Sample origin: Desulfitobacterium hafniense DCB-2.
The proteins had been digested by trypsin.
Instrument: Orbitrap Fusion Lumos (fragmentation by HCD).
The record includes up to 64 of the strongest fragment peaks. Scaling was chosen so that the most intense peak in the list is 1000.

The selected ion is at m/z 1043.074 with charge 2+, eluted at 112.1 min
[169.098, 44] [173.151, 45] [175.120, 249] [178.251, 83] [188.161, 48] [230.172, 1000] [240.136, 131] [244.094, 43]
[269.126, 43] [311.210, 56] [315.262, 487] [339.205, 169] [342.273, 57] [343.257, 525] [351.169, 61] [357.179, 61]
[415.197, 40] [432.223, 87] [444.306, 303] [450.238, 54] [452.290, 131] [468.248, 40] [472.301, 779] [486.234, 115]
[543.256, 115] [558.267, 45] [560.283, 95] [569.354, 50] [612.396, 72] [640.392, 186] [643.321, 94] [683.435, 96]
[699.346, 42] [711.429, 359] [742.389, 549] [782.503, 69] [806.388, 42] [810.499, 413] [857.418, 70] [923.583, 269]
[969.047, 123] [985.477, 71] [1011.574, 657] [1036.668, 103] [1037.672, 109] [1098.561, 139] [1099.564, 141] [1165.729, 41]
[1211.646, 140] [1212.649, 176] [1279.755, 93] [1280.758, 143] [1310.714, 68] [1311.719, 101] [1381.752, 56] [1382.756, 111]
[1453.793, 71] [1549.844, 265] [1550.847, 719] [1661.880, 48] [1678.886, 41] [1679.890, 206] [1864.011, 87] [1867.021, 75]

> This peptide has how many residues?
Residues: 17.

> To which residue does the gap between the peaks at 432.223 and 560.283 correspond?
The spacing of 128.060 matches glutamine (Q), whose residue mass is 128.059.

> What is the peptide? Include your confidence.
{"[TMT6plex]-IEPAAVIIQDVM[Oxidation]QGAER": "99%"}

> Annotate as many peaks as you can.
175.12 = y1, 230.17 = whole tag, 240.14 = internal-PAA, 315.26 = a1, 339.21 = internal-PAAV, 343.26 = b1, 357.18 = internal-IQD, 415.20 = y4-NH3, 432.22 = y4, 444.31 = a2, 452.29 = internal-PAAVI, 472.30 = b2, 543.26 = y5-NH3, 560.28 = y5, 569.35 = b3, 612.40 = a4, 640.39 = b4, 643.32 = y6-CH4SO, 683.44 = a5, 711.43 = b5, 742.39 = y7-CH4SO, 782.50 = a6, 806.39 = y7, 810.50 = b6, 857.42 = y8-CH4SO, 923.58 = b7, 985.48 = y9-CH4SO, 1036.67 = b8, 1037.67 = b8 13C, 1098.56 = y10-CH4SO, 1099.56 = y10-CH4SO 13C, 1211.65 = y11-CH4SO, 1212.65 = y11-CH4SO 13C, 1279.76 = b10, 1280.76 = b10 13C, 1310.71 = y12-CH4SO, 1311.72 = y12-CH4SO 13C, 1381.75 = y13-CH4SO, 1549.84 = y15-CH4SO, 1678.89 = y16-CH4SO

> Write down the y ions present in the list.
y1, y4, y5 and y7.

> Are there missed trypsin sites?
No, none.